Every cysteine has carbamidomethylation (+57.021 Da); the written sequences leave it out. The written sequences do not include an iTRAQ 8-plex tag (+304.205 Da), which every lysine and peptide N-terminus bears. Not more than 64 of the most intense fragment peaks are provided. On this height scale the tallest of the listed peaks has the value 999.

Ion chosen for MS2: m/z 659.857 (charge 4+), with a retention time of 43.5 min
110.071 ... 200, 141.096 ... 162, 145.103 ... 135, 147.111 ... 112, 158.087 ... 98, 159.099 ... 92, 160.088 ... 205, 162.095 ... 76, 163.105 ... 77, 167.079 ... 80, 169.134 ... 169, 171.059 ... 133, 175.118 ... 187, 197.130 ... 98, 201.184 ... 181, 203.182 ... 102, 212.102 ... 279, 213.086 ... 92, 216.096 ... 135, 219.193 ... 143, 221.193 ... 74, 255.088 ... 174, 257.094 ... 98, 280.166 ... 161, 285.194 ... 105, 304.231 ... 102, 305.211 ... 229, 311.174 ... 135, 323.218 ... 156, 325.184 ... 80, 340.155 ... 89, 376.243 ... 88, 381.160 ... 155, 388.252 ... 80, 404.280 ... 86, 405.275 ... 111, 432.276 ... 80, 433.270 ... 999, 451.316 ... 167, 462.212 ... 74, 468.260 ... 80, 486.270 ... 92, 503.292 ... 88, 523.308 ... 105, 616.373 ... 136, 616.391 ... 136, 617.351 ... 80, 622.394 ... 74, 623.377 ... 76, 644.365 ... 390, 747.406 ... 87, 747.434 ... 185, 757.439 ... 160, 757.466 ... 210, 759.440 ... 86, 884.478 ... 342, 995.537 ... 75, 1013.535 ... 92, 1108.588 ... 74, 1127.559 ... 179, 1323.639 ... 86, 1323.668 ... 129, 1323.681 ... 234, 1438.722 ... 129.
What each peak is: 110.071 -> H immonium | 175.118 -> y1 | 305.211 -> intact tag | 325.184 -> int. PNI | 405.275 -> a1 | 433.270 -> b1 | 486.270 -> y4-NH3 | 503.292 -> y4 | 616.373 -> y5 | 644.365 -> b3 | 747.406 -> y6 | 757.439 -> b4 | 884.478 -> y7 | 1013.535 -> y8 | 1127.559 -> y9 | 1323.681 -> y11 | 1438.722 -> y12
Suggested sequence: QPNIISQLDPVNEHMLNTIR [99%]
Modifications: only the fixed ones
Explained intensity: 40%
Protein match: ATP-dependent RNA helicase A (Dhx9, O70133)
Organism: Mus musculus
Measured neutral mass: 2635.399 Da

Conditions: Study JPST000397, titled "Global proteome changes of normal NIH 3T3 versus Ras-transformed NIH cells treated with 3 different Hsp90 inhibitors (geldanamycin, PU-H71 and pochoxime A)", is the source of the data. Source organism: Mus musculus. Sample details: material: cultured fibroblast cells; time: 24 h treatment; medium: DMEM with 10% fetal bovine serum; mixed in run: normal NIH-3T3 and Ras-transformed NIH-3T3 cells treated with vehicle (DMSO), geldanamycin, PU-H71 or pochoxime A. Peptides were generated by digestion with trypsin. Acquired on TripleTOF 5600.